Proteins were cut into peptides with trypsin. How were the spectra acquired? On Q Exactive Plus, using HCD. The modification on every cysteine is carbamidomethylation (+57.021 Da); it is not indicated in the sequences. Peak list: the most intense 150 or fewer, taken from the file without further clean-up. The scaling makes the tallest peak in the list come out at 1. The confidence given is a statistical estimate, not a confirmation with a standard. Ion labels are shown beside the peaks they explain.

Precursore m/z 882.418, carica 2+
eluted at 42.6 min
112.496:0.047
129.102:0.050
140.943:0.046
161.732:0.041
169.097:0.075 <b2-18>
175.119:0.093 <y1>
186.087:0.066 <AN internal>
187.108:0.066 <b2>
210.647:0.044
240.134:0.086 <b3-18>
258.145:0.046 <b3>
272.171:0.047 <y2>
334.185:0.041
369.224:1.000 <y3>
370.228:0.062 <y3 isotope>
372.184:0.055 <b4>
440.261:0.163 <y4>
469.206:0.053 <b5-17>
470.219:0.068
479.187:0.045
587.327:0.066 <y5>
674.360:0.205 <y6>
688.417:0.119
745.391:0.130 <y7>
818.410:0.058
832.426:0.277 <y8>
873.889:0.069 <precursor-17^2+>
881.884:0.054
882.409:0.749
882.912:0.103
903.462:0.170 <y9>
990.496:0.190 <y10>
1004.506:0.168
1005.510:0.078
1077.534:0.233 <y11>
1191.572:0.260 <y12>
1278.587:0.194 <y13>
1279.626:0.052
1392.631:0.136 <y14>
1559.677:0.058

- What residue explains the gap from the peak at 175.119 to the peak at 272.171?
  Observed difference: 97.052. Matching residue: proline (P). Residue mass: 97.053.

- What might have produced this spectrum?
  VSANNSNSSASASFAPPR 99%

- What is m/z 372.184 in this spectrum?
  The ion observed at m/z 372.184 is b4. It represents the first 4 residues (VSAN), charge 1+.

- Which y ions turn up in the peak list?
  y1, y2, y3, y4, y5, y6, y7, y8, y9, y10, y11, y12, y13 and y14.

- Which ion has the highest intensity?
  The peak at m/z 369.224 is assigned to y3, which represents the last 3 residues (PPR), charge 1+.